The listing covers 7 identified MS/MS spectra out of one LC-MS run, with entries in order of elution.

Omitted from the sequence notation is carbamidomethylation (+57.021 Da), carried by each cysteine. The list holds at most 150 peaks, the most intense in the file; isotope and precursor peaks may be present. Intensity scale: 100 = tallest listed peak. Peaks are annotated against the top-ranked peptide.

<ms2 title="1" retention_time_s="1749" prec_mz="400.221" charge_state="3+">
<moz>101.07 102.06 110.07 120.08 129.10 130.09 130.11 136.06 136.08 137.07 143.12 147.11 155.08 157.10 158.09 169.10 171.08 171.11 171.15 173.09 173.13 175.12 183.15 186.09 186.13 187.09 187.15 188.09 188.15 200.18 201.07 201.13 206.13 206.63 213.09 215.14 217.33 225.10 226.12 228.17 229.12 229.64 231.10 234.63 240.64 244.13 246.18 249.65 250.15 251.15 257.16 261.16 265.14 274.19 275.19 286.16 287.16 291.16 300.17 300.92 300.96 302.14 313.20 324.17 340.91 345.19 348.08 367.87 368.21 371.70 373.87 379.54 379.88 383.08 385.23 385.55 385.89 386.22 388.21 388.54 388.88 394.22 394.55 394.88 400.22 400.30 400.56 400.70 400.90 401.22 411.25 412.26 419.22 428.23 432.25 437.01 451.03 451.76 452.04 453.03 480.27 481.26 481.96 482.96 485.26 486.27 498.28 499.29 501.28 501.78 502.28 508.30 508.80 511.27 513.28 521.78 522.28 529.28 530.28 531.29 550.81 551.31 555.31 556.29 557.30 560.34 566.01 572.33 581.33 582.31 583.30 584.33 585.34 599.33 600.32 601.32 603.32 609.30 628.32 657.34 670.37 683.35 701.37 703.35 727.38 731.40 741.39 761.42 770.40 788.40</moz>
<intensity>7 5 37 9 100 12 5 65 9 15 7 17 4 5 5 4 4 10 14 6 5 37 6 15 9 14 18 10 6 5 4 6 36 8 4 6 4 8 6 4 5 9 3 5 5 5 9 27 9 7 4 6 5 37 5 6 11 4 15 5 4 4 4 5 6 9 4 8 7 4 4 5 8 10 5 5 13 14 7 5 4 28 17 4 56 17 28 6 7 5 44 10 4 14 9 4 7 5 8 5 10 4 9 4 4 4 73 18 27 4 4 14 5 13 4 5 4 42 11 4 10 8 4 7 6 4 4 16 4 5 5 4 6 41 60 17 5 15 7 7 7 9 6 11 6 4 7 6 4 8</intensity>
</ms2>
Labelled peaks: 175.12 (y1 +R); 274.19 (y2 +V); 411.25 (y3 +H); 206.13 (y3^2); 498.28 (y4 +S); 249.65 (y4^2); 599.33 (y5 +T); 300.17 (y5^2); 386.22 (y7^2 +TA); 521.78 (y9^2 +RD); 157.10 (b1 +(+43.01)-I); 313.20 (b2 +R); 428.23 (b3 +D); 529.28 (b4 +T); 265.14 (b4^2); 600.32 (b5 +A); 701.37 (b6 +T); 788.40 (b7 +S); 158.09 (y1-NH3); 257.16 (y2-NH3); 480.27 (y4-H2O); 481.26 (y4-NH3); 240.64 (y4-H2O^2); 581.33 (y5-H2O); 291.16 (y5-H2O^2); 511.27 (b4-H2O); 582.31 (b5-H2O); 683.35 (b6-H2O); 129.10 (a1); 572.33 (a5); 394.22 (parent-H2O^3); 400.22 (parent^3); 155.08 (int. TA-H2O); 173.09 (int. TA); 225.10 (int. SH); 324.17 (int. SHV); 110.07 (Imm-H); 130.11 (a1 M+1); 206.63 (y3^2 M+1); 250.15 (y4^2 M+1); 275.19 (y2 M+1); 394.55 (parent-H2O^3 M+1); 394.88 (parent-H2O^3 M+2); 400.56 (parent^3 M+1); 412.26 (y3 M+1); 499.29 (y4 M+1); 522.28 (y9^2 M+1); 530.28 (b4 M+1); 601.32 (b5 M+1)
Possible peptides:
1. (+43.01)-IRDTATSHVR - good
Matched intensity: 54% | Cleavages seen: 9 of 9

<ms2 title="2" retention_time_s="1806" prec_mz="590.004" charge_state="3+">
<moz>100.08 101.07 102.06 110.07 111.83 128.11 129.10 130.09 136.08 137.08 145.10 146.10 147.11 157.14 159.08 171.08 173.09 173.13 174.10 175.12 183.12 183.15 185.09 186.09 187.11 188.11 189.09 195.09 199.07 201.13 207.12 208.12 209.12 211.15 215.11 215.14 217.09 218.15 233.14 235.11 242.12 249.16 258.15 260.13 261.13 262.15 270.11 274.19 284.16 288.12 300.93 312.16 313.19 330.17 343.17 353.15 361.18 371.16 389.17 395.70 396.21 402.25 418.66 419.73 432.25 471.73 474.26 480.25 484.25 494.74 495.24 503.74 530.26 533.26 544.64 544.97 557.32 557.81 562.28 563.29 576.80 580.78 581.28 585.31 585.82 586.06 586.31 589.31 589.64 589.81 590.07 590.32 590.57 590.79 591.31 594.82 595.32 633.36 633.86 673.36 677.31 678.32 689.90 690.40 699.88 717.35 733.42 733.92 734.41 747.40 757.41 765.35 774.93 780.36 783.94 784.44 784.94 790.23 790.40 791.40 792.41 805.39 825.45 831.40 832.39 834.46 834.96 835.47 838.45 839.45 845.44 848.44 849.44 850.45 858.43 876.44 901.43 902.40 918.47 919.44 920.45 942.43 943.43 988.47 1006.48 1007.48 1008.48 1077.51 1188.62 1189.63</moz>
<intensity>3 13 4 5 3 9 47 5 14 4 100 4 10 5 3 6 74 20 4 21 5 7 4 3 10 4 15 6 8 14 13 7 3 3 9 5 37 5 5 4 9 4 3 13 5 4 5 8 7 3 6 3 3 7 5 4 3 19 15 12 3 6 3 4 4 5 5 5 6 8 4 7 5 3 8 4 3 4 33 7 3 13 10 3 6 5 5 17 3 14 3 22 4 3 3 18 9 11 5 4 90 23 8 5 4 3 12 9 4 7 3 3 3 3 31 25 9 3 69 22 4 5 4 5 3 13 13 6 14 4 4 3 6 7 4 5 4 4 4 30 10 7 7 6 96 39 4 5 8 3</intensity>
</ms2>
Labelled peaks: 147.11 (y1 +K); 218.15 (y2 +A); 838.45 (y7); 419.73 (y7^2); 633.36 (y11^2); 689.90 (y12^2 +L); 733.42 (y13^2 +S); 783.94 (y14^2 +T); 834.46 (y15^2 +T); 201.13 (b2 +VT); 129.10 (y1-H2O); 130.09 (y1-NH3); 330.17 (y3-NH3); 774.93 (y14-H2O^2); 825.45 (y15-H2O^2); 183.12 (b2-H2O); 284.16 (b3-H2O); 173.13 (a2); 102.06 (Imm-E); 110.07 (Imm-H); 633.86 (y11^2 M+1); 690.40 (y12^2 M+1); 733.92 (y13^2 M+1); 734.41 (y13^2 M+2); 784.44 (y14^2 M+1); 784.94 (y14^2 M+2); 834.96 (y15^2 M+1); 835.47 (y15^2 M+2); 839.45 (y7 M+1)
Possible peptides:
1. VTTSLGELKPEKHEAK picked at isotope +1 - good
Matched intensity: 19% | Cleavages seen: 8 of 15

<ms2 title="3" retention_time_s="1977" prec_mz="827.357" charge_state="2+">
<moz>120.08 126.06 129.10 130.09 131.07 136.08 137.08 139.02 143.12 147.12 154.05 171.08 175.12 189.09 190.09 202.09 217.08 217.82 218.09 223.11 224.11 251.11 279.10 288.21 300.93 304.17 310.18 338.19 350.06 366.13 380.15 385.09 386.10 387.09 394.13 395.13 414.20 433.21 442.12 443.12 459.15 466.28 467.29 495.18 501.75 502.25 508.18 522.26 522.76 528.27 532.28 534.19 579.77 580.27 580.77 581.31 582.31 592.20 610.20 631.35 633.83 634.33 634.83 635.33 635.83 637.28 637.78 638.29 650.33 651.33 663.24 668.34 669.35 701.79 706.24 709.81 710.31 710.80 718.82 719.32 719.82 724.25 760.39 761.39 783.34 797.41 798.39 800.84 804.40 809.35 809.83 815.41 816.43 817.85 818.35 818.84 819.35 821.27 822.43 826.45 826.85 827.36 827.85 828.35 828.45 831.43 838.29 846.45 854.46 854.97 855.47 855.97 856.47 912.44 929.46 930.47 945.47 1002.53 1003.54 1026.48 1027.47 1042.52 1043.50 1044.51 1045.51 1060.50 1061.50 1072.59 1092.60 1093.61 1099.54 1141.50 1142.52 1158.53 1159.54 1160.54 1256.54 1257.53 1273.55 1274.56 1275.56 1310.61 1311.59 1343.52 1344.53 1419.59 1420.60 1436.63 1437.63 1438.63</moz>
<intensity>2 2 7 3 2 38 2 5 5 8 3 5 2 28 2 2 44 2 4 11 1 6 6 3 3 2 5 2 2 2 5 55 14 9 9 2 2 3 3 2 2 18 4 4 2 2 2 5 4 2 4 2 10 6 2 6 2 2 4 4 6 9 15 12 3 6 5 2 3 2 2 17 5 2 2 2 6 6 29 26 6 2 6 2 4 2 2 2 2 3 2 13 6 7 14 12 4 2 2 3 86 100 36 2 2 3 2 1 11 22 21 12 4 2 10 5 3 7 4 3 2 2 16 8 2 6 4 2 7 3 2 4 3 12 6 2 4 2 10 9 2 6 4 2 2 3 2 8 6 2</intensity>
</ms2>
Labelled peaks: 147.12 (y1 +K); 310.18 (y2 +Y); 466.28 (y3 +R); 581.31 (y4 +D); 668.34 (y5 +S); 815.41 (y6 +F); 929.46 (y7 +N); 1043.50 (y8 +N); 522.26 (y8^2); 1158.53 (y9 +D); 579.77 (y9^2); 1273.55 (y10 +D); 637.28 (y10^2); 1436.63 (y11 +Y); 718.82 (y11^2); 783.34 (y12^2 +E); 217.08 (b2 +SE); 380.15 (b3 +Y); 495.18 (b4 +D); 610.20 (b5 +D); 724.25 (b6 +N); 838.29 (b7 +N); 1343.52 (b11); 129.10 (y1-H2O); 130.09 (y1-NH3); 650.33 (y5-H2O); 797.41 (y6-H2O); 798.39 (y6-NH3); 912.44 (y7-NH3); 1026.48 (y8-NH3); 1141.50 (y9-NH3); 1256.54 (y10-NH3); 1419.59 (y11-NH3); 709.81 (y11-H2O^2); 710.31 (y11-NH3^2); 592.20 (b5-H2O); 706.24 (b6-H2O); 821.27 (b7-NH3); 189.09 (a2); 817.85 (parent-H2O^2); 818.35 (parent-NH3^2); 826.85 (parent^2); 251.11 (int. YD-CO); 279.10 (int. YD); 394.13 (int. YDD); 459.15 (int. DDNN); 508.18 (int. YDDN); 120.08 (Imm-F); 136.08 (Imm-Y); 137.08 (Imm-Y M+1); 190.09 (a2 M+1); 218.09 (b2 M+1); 395.13 (int. YDD M+1); 467.29 (y3 M+1); 522.76 (y8^2 M+1); 580.27 (y9^2 M+1); 580.77 (y9^2 M+2); 582.31 (y4 M+1); 637.78 (y10^2 M+1); 638.29 (y10^2 M+2); 651.33 (y5-H2O M+1); 669.35 (y5 M+1); 710.80 (y11-NH3^2 M+1); 719.32 (y11^2 M+1); 719.82 (y11^2 M+2); 818.84 (parent-NH3^2 M+1); 819.35 (parent-NH3^2 M+2); 827.36 (parent^2 M+1); 930.47 (y7 M+1); 1044.51 (y8 M+1); 1045.51 (y8 M+2); 1142.52 (y9-NH3 M+1); 1159.54 (y9 M+1); 1160.54 (y9 M+2); 1257.53 (y10-NH3 M+1); 1274.56 (y10 M+1); 1275.56 (y10 M+2); 1344.53 (b11 M+1); 1420.60 (y11-NH3 M+1); 1437.63 (y11 M+1); 1438.63 (y11 M+2)
Possible peptides:
1. SEYDDNNFSDRYK picked at isotope +1 - firm
Matched intensity: 65% | Cleavages seen: 12 of 12 | Source protein: ATP-dependent zinc metalloprotease FtsH (ftsH, A0A4R9CGJ7) | Location: 712-724

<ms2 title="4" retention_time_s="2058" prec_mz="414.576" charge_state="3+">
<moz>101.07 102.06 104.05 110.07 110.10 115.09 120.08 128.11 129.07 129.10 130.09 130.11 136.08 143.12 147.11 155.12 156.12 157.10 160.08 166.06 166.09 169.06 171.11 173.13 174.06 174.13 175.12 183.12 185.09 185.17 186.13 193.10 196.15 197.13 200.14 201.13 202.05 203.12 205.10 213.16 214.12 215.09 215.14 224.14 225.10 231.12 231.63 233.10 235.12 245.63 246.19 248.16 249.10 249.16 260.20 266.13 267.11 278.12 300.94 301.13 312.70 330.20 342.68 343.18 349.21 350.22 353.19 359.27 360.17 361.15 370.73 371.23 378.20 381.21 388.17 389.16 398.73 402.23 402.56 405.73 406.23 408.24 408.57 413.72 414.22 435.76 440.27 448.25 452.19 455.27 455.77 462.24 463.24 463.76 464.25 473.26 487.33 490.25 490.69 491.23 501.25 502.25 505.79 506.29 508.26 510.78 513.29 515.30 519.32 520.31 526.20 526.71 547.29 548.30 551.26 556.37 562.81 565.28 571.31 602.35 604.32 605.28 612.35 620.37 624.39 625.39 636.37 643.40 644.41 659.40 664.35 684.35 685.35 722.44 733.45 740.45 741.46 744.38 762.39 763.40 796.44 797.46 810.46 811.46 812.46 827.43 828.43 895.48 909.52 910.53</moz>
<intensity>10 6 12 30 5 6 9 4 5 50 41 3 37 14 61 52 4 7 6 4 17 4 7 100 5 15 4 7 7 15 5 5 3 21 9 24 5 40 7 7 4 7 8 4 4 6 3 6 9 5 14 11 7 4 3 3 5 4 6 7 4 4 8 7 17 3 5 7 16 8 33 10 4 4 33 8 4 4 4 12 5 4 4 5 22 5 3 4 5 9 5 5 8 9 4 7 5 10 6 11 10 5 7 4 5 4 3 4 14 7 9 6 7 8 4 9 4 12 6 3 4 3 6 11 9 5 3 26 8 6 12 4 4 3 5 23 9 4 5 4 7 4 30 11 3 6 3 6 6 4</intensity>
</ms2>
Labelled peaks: 147.11 (y1 +K); 248.16 (y2 +T); 349.21 (y3 +T); 519.32 (y5 +GI); 620.37 (y6 +T); 733.45 (y7 +L); 435.76 (y8^2 +H); 508.26 (b4); 129.10 (y1-H2O); 130.09 (y1-NH3); 602.35 (y6-H2O); 224.14 (b2-H2O); 353.19 (b3-H2O); 490.25 (b4-H2O); 491.23 (b4-NH3); 245.63 (b4-H2O^2); 604.32 (b5-NH3); 762.39 (b7-NH3); 381.21 (b7-H2O^2); 101.07 (a1); 408.24 (parent-H2O^3); 102.06 (Imm-E); 110.07 (Imm-H); 130.11 (y1-H2O M+1); 249.16 (y2 M+1); 350.22 (y3 M+1); 408.57 (parent-H2O^3 M+1)
Possible peptides:
1. QIEHLTGITTK picked at isotope +1 - firm
Matched intensity: 23% | Cleavages seen: 7 of 10 | Source protein: 3'-5' exonuclease DinG (dinG, A0A7Z8CY97) | Location: 58-68

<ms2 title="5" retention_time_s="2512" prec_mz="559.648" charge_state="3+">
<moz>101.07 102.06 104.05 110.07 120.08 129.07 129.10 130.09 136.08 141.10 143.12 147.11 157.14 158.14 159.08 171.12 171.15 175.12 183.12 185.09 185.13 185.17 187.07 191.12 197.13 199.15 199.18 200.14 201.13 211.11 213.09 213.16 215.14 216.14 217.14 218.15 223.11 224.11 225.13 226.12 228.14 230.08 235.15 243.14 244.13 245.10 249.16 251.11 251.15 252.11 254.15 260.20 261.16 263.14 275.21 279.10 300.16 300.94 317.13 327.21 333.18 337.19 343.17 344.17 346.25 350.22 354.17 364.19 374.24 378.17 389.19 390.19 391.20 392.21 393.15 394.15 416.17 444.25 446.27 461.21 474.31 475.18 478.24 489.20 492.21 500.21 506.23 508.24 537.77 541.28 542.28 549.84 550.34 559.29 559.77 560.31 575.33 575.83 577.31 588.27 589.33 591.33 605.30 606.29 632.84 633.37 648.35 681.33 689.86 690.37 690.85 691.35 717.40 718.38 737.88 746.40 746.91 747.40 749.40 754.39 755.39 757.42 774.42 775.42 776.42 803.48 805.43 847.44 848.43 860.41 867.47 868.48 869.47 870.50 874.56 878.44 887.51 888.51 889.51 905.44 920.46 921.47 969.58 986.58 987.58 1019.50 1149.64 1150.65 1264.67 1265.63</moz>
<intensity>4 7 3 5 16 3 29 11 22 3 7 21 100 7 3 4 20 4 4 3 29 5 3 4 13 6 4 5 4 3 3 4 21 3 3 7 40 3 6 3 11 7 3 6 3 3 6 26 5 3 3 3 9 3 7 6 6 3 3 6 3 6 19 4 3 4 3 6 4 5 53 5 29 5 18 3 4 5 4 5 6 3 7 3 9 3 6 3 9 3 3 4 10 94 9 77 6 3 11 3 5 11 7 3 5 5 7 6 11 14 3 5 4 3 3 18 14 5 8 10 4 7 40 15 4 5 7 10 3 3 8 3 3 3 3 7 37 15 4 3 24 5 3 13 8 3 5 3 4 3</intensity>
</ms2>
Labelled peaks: 147.11 (y1 +K); 275.21 (y2 +K); 346.25 (y3 +A); 474.31 (y4 +Q); 717.40 (y6 +QD); 774.42 (y7 +G); 887.51 (y8 +I); 986.58 (y9 +V); 1149.64 (y10 +Y); 575.33 (y10^2); 1264.67 (y11 +D); 632.84 (y11^2); 689.86 (y12^2 +N); 746.40 (y13^2 +L); 185.13 (b2 +AI); 129.10 (y1-H2O); 130.09 (y1-NH3); 737.88 (y13-NH3^2); 157.14 (a2); 343.17 (int. LND); 378.17 (int. DYV); 393.15 (int. NDY); 492.21 (int. NDYV); 506.23 (int. LNDY); 101.07 (Imm-Q); 136.08 (Imm-Y); 158.14 (a2 M+1); 344.17 (int. LND M+1); 394.15 (int. NDY M+1); 575.83 (y10^2 M+1); 746.91 (y13^2 M+1); 747.40 (y13^2 M+2); 775.42 (y7 M+1); 776.42 (y7 M+2); 888.51 (y8 M+1); 889.51 (y8 M+2); 987.58 (y9 M+1); 1150.65 (y10 M+1)
Possible peptides:
1. AILNDYVIGQDQAKK picked at isotope +1 - firm
Matched intensity: 36% | Cleavages seen: 12 of 14 | Source protein: ATP-dependent Clp protease ATP-binding subunit ClpX (clpX, A0A2R7ZZM6) | Location: 69-83

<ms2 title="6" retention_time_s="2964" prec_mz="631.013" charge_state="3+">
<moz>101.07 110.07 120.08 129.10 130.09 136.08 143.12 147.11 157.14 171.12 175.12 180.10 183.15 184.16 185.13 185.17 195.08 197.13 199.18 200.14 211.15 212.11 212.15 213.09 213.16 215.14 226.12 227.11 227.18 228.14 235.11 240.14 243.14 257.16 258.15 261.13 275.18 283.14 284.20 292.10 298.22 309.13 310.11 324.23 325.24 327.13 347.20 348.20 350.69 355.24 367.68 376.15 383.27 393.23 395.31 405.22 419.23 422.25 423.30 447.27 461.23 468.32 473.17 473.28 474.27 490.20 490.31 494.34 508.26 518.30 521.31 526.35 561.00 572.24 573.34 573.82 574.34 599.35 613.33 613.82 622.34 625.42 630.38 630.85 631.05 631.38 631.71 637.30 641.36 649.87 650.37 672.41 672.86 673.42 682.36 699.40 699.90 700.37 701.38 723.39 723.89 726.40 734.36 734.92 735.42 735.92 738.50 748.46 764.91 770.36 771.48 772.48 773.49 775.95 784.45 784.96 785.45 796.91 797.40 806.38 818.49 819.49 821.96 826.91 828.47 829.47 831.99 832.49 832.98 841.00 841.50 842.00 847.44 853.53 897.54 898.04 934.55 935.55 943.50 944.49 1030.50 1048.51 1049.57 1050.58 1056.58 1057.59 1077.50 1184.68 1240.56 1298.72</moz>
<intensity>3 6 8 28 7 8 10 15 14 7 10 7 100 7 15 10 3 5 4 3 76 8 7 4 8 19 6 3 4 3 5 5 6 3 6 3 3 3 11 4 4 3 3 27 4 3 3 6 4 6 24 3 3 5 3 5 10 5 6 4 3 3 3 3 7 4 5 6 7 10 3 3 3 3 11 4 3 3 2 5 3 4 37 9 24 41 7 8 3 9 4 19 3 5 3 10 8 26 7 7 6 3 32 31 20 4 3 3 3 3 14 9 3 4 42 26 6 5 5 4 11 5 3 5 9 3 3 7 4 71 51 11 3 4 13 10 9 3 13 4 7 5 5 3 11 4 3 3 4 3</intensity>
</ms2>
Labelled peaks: 147.11 (y1 +K); 275.18 (y2 +Q); 422.25 (y3 +F); 521.31 (y4 +V); 818.49 (y7 +PSI); 672.86 (y11^2); 723.39 (y12^2 +T); 796.91 (y13^2 +M(+15.99)); 185.13 (b2 +LA); 298.22 (b3 +L); 129.10 (y1-H2O); 130.09 (y1-NH3); 257.16 (y2-H2O); 258.15 (y2-NH3); 405.22 (y3-NH3); 764.91 (y13-CH4SO^2); 157.14 (a2); 101.07 (Imm-Q); 110.07 (Imm-H); 120.08 (Imm-F); 723.89 (y12^2 M+1); 797.40 (y13^2 M+1); 819.49 (y7 M+1)
Possible peptides:
1. LALM(+15.99)TFNQHPSIVFQK picked at isotope +1 - good
Matched intensity: 12% | Cleavages seen: 9 of 15 | Source protein: Riboflavin biosynthesis protein (ribF, A0A2R7ZZV4) | Location: 52-67

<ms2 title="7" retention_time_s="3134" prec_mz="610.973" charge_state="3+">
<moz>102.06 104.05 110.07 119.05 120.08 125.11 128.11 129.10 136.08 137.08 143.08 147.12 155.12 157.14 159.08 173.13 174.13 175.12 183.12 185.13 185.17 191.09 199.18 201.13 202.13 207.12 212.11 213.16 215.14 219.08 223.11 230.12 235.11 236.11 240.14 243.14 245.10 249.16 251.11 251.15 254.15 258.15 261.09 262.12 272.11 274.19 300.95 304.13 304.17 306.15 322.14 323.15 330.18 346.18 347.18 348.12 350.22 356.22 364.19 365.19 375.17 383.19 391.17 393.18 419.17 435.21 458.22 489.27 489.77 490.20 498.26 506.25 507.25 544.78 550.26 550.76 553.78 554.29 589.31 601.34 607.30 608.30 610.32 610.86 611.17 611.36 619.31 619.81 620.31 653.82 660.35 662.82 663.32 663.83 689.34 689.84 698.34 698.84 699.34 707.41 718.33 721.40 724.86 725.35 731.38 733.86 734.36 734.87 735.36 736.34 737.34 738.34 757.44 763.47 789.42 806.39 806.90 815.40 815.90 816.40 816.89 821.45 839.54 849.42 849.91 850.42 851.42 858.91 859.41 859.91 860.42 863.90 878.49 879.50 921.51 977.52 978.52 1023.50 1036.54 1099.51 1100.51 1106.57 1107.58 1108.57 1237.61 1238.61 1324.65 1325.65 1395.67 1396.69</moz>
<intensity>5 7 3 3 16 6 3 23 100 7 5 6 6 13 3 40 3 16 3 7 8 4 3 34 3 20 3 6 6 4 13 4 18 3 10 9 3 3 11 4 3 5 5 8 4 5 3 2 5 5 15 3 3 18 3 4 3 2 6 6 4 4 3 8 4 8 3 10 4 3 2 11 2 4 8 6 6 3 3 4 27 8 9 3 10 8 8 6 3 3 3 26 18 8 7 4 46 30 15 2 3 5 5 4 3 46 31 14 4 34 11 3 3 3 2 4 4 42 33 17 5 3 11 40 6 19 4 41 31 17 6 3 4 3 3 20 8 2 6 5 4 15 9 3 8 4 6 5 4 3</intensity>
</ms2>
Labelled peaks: 175.12 (y1 +R); 304.17 (y2 +E); 435.21 (y3 +M); 506.25 (y4 +A); 607.30 (y5 +T); 736.34 (y6 +E); 849.42 (y7 +L); 977.52 (y8 +K); 489.27 (y8^2); 1106.57 (y9 +E); 553.78 (y9^2); 1237.61 (y10 +M); 619.31 (y10^2); 733.86 (y13^2 +AAS); 815.40 (y14^2 +Y); 858.91 (y15^2 +S); 201.13 (b2 +LS); 364.19 (b3 +Y); 718.33 (y6-H2O); 544.78 (y9-H2O^2); 724.86 (y13-H2O^2); 725.35 (y13-NH3^2); 806.39 (y14-H2O^2); 849.91 (y15-H2O^2); 183.12 (b2-H2O); 346.18 (b3-H2O); 173.13 (a2); 143.08 (int. AA); 159.08 (int. AS); 191.09 (int. SM-CO); 207.12 (int. YA-CO); 212.11 (int. AAS-H2O); 215.14 (int. LE-CO); 219.08 (int. SM); 223.11 (int. SY-CO); 230.12 (int. AAS); 235.11 (int. YA); 240.14 (int. EK-H2O); 243.14 (int. LE); 251.11 (int. SY); 258.15 (int. EK); 261.09 (int. ME); 304.13 (int. SYA-H2O); 306.15 (int. YAA); 322.14 (int. SYA); 393.18 (int. SYAA); 419.17 (int. ASME); 102.06 (Imm-E); 104.05 (Imm-M); 136.08 (Imm-Y); 137.08 (Imm-Y M+1); 174.13 (a2 M+1); 202.13 (b2 M+1); 236.11 (int. YA M+1); 323.15 (int. SYA M+1); 347.18 (b3-H2O M+1); 489.77 (y8^2 M+1); 507.25 (y4 M+1); 608.30 (y5 M+1); 619.81 (y10^2 M+1); 620.31 (y10^2 M+2); 734.36 (y13^2 M+1); 734.87 (y13^2 M+2); 735.36 (y13^2 M+3); 737.34 (y6 M+1); 738.34 (y6 M+2); 806.90 (y14-H2O^2 M+1); 815.90 (y14^2 M+1); 816.40 (y14^2 M+2); 816.89 (y14^2 M+3); 850.42 (y7 M+1); 851.42 (y7 M+2); 859.41 (y15^2 M+1); 859.91 (y15^2 M+2); 860.42 (y15^2 M+3); 978.52 (y8 M+1); 1107.58 (y9 M+1); 1108.57 (y9 M+2); 1238.61 (y10 M+1)
Possible peptides:
1. LSYAASMEKLETAMER picked at isotope +1 - firm
Matched intensity: 68% | Cleavages seen: 13 of 15 | Source protein: Aminotransferase (CKN69_07995, A0A7Z8G448) | Location: 366-381

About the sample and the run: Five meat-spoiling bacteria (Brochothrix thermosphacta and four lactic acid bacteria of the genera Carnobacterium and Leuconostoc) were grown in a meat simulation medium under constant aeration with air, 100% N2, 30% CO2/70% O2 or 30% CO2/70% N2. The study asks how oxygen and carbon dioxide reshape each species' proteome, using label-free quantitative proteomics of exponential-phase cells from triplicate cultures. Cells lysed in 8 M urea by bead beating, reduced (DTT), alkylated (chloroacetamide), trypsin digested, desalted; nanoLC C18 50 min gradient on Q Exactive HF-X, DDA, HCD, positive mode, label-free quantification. Sample conditions: material: bacterial cells; medium: meat simulation medium; time: exponential growth phase. Digestion protease: trypsin. Acquisition details: instrument Q Exactive HF-X, fragmentation HCD.